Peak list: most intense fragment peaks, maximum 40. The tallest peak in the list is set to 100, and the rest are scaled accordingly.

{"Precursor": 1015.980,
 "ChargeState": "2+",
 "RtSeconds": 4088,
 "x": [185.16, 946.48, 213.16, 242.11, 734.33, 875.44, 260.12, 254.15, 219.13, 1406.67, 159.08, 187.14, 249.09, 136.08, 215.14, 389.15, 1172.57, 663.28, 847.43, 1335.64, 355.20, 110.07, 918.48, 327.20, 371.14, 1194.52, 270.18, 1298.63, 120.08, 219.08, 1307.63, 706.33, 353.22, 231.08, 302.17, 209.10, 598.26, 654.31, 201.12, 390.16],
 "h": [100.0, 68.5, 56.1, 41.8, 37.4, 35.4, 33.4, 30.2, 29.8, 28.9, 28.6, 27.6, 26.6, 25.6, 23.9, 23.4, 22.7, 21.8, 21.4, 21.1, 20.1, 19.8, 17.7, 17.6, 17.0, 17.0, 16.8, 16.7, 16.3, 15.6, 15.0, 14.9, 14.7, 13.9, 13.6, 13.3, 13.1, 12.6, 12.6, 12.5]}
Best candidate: VLGTFGYHAPEYAM[+15.9949]TGTLS
Probability correct: 90%
Alternatives: none close
Mods: oxidation on M14 | Molecular formula: C92H135N21O29S | Cleavages seen: 8 of 18 | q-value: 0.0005 | Cleavage: one end was not made by the enzyme | Order not fixed by the main ion series: V1-L2, T4-H8, P10-E11, M14-T17, L18-S19
Fragment assignments: y2 219.13; b2 213.16; b3 270.18; b8 875.44; b9 946.48; b11 1172.57; b12 1335.64; b13 1406.67; y2-H2O 201.12; y3-H2O 302.17; b4-H2O 353.22; a2 185.16; a9 918.48; internal GT 159.08; internal TL-CO 187.14; internal HA 209.10; internal TL 215.14; internal AM[+15.9949] 219.08; internal M[+15.9949]T-H2O 231.08; internal TGT-H2O 242.11; internal M[+15.9949]T 249.09; internal TGT 260.12; internal PEY 390.16; immonium H 110.07; immonium F 120.08; immonium Y 136.08

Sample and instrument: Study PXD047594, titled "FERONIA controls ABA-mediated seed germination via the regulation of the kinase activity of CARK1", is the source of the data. Sample origin: Arabidopsis thaliana. Sample conditions: material: immunoprecipitated protein; extract: immunoprecipitation, tryptic digest. The digesting enzyme was trypsin. Mass spectrometer: Q Exactive HF. Fragmentation method: HCD.